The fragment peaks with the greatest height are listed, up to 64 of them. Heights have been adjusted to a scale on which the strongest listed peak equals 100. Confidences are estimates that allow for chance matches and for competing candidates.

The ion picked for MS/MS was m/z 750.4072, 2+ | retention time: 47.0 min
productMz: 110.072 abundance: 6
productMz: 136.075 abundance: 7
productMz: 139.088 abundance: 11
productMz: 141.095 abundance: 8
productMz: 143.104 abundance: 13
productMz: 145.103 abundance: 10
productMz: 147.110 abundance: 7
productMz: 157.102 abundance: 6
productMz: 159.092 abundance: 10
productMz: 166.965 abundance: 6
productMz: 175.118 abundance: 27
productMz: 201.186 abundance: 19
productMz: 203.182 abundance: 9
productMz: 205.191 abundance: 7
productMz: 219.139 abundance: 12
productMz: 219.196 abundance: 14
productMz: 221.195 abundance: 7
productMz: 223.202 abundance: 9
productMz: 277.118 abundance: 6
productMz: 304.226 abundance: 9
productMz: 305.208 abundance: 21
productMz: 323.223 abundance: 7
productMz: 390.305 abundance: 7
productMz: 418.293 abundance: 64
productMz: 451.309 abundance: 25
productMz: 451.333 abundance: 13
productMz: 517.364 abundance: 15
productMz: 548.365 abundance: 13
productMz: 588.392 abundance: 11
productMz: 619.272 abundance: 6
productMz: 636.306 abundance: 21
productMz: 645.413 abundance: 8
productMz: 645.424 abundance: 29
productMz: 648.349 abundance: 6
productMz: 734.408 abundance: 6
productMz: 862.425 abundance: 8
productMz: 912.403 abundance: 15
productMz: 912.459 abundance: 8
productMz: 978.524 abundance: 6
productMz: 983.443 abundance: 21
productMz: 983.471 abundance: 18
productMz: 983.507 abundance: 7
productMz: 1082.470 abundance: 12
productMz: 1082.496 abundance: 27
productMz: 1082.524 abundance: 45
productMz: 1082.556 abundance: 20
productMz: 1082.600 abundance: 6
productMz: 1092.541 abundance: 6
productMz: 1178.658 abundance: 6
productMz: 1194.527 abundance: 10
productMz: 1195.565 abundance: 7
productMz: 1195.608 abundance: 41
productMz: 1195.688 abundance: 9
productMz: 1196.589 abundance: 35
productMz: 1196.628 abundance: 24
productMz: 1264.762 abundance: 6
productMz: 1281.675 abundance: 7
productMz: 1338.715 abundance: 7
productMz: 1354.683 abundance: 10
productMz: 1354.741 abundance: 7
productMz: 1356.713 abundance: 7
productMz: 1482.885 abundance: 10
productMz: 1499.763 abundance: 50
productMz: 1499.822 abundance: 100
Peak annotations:
- 418.293: b1
- 1082.524: y9
- 175.118: y1
- 636.306: y5
- 983.471: y8
- 517.364: b2
- 912.403: y7
- 588.392: b3
- 390.305: a1
- 1178.658: b8-H2O
- 619.272: y5-NH3
Interpretation: (itraq8)-IVAFENAFER (prob. 0.99)
Mods: an iTRAQ 8-plex tag on the N-terminus; Monoisotopic mass: 1498.8087 Da; Bond coverage: 5 of 9; From protein: General vesicular transport factor p115 (USO1, A0ABI7X9N0); Neutral mass: 1498.800 Da; Order not shown by the fragments: F4-E5, N6-E9

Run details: Taxon: Felis catus. The sample: time: 7 days post-infection. Digest: trypsin. MS used: TripleTOF 5600.